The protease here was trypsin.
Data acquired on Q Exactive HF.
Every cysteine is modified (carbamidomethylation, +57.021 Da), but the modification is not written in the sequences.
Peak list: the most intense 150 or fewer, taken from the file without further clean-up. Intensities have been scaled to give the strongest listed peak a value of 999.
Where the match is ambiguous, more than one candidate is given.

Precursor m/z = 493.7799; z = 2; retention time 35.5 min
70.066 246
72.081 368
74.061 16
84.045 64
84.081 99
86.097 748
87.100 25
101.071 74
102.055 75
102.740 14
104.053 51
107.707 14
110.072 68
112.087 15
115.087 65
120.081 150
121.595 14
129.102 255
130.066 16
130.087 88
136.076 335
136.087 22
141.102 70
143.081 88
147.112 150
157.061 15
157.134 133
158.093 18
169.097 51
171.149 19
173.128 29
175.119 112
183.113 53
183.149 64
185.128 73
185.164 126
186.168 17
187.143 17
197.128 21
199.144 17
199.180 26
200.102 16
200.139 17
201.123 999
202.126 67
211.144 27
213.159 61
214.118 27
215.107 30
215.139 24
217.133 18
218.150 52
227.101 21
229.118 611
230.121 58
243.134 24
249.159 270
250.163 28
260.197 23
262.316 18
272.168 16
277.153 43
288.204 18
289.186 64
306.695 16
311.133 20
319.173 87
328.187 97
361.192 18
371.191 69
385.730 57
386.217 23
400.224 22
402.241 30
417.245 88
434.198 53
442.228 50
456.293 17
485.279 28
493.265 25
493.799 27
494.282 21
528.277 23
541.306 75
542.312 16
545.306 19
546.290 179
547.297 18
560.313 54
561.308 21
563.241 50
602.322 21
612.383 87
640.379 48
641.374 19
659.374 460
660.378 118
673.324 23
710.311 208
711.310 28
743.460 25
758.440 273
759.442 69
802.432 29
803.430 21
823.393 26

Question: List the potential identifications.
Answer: DLVLEQAAK
P(correct): 0.99

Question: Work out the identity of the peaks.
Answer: 72.08 [imm V]; 84.05 [imm E-H2O]; 84.08 [imm K-NH3]; 86.10 [imm L/I]; 87.10 [imm L/I 13C]; 101.07 [imm Q]; 102.06 [imm E]; 115.09 [int. AA-CO]; 129.10 [y1-H2O]; 130.09 [y1-NH3]; 143.08 [int. AA]; 147.11 [y1]; 185.16 [int. LV-CO]; 186.17 [int. LV-CO 13C]; 200.10 [int. QA]; 200.14 [y2-H2O]; 201.12 [a2]; 202.13 [a2 13C]; 213.16 [int. LV]; 215.14 [int. LE-CO]; 218.15 [y2]; 229.12 [b2]; 230.12 [b2 13C]; 243.13 [int. LE]; 289.19 [y3]; 328.19 [b3]; 371.19 [int. LEQ]; 417.25 [y4]; 442.23 [int. LEQA]; 528.28 [y5-H2O]; 546.29 [y5]; 547.30 [y5 13C]; 659.37 [y6]; 660.38 [y6 13C]; 758.44 [y7]; 759.44 [y7 13C]

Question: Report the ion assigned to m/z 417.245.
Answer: At m/z 417.245: y4, corresponding to the last 4 residues (QAAK), charge 1+.

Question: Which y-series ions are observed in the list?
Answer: y1, y2, y3, y4, y5, y6 and y7.

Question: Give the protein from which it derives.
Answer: Multifunctional fusion protein (glyQS, Q0RP65), residues 528 to 536.

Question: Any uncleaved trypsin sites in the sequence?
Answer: There are none.